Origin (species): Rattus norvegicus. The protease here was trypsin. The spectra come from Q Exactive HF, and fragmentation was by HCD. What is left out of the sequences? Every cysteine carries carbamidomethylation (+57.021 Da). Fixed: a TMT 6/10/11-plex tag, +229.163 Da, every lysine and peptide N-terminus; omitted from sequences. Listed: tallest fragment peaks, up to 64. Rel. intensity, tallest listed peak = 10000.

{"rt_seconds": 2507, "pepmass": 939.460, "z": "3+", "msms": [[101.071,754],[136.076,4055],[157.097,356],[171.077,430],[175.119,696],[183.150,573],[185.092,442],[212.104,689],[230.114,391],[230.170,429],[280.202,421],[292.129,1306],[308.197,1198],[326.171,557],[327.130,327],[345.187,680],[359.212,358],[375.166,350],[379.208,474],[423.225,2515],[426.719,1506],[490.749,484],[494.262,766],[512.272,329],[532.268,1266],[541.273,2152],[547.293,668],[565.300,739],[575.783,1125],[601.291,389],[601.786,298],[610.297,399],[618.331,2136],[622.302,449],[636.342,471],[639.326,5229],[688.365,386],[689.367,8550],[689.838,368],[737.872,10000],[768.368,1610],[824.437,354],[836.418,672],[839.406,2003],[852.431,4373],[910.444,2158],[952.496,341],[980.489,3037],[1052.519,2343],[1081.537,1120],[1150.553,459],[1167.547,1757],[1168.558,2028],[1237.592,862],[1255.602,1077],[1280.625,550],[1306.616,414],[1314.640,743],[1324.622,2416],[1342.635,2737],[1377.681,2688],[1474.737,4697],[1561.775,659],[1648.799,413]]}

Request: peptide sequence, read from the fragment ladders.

The neutral mass of the precursor (m/z 939.460, 3+) is 2815.358 Da.

y series | from C-terminus | start H2O + H+ (19.018):
y1 175.119: +156.101 = R
y3 379.208: +204.089 = a gap (could be F + G, in either order)
y5 639.326: +260.118 = a gap (could be L/I + M(+15.99), or P + Y, in either order)
y6 768.368: +129.042 = E
y7 839.406: +71.038 = A
y8 910.444: +71.038 = A
y10 1052.519: +142.075 = perhaps A + A
y11 1167.547: +115.028 = D
y12 1280.625: +113.078 = L/I
y13 1377.681: +97.056 = P
y14 1474.737: +97.056 = P
y15 1561.775: +87.038 = S
y16 1648.799: +87.024 = S
Subtracting the last y ion from MH+: 1167.57 = an unassigned stretch

Reading the b ions from the N-terminus, with a proton (1.007) as the start:
b1 359.212: +358.205 = E with the terminal +229.16
b3 547.293: +188.081 = a gap (could be G + M, or S + T, in either order)
b4 618.331: +71.038 = A
b5 689.367: +71.036 = A
b6 852.431: +163.064 = Y
b7 980.489: +128.058 = Q
b8 1081.537: +101.048 = T
b10 1255.602: +174.065 = perhaps S + S
b11 1342.635: +87.033 = S

Across the two ladders, b 1081.537 to the complement of y 1648.799: 87.04 = S

These singly charged ions give only part of the sequence: E[188.081]AAYQTSSSPPLD[142.075]AAE[260.118][204.089]R. L is written for L/I.

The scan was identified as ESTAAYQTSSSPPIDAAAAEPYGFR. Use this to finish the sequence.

ST accounts for the 188.081 gap (calc. 188.080).
AA accounts for the 142.075 gap (calc. 142.074).
PY accounts for the 260.118 gap (calc. 260.116).
GF accounts for the 204.089 gap (calc. 204.090).
The whole peptide comes to 2815.350 Da, against 2815.358 measured.

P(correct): 99%
Fragment matches: 175.119 (y1); 379.208 (y3); 639.326 (y5); 768.368 (y6); 839.406 (y7); 910.444 (y8); 1052.519 (y10); 1167.547 (y11); 1280.625 (y12); 1377.681 (y13); 1474.737 (y14); 737.872 (y14^2); 1561.775 (y15); 1648.799 (y16); 359.212 (b1); 547.293 (b3); 618.331 (b4); 689.367 (b5); 852.431 (b6); 980.489 (b7); 1081.537 (b8); 1255.602 (b10); 1342.635 (b11); 622.302 (y5-17); 1150.553 (b9-18); 1237.592 (b10-18); 1324.622 (b11-18); 824.437 (a6); 952.496 (a7); 1314.640 (a11); 157.097 (int SP-28); 185.092 (int SP); 212.104 (int QT-18); 230.114 (int QT); 292.129 (int YQ); 308.197 (int PPI); 326.171 (int PID); 423.225 (int PPID); 494.262 (int PPIDA); 565.300 (int PPIDAA); 101.071 (Q immonium); 136.076 (Y immonium); 230.170 (cleaved tag); 1168.558 (y11+i)